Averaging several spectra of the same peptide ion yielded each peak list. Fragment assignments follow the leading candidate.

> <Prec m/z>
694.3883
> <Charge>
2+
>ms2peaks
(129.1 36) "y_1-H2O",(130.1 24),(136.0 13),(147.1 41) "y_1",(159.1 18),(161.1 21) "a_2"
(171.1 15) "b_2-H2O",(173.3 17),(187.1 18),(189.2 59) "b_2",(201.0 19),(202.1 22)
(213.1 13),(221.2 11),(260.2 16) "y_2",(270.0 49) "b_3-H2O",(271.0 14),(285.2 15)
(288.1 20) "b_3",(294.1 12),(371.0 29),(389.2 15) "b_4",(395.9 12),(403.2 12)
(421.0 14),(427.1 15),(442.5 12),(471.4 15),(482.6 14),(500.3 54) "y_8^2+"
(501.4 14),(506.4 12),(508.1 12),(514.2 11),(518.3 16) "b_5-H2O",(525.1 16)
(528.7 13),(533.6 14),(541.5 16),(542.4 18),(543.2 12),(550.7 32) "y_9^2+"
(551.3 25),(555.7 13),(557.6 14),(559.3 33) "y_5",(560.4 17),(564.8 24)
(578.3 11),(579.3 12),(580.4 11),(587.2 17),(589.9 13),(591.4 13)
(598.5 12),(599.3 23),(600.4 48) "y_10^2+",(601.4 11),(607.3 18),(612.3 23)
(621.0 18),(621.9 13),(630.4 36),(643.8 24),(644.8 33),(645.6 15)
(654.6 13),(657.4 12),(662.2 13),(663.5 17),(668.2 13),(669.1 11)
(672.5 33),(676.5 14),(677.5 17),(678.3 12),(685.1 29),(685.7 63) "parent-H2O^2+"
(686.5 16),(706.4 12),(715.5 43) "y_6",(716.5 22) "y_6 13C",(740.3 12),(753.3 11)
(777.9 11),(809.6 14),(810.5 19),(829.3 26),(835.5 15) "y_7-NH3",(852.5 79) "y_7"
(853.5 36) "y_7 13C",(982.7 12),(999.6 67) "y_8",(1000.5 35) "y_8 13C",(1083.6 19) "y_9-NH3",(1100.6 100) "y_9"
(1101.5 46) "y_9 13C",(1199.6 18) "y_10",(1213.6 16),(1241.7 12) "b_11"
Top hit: TSVTFHRPTTLK (0.99)
Mods: none
Matched intensity: 46%
Order not shown by the fragments: T1-S2, P8-T10

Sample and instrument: Sample origin: Zea mays. Fragmentation | HCD. Fragment masses are of low resolution, good to about 0.5 m/z.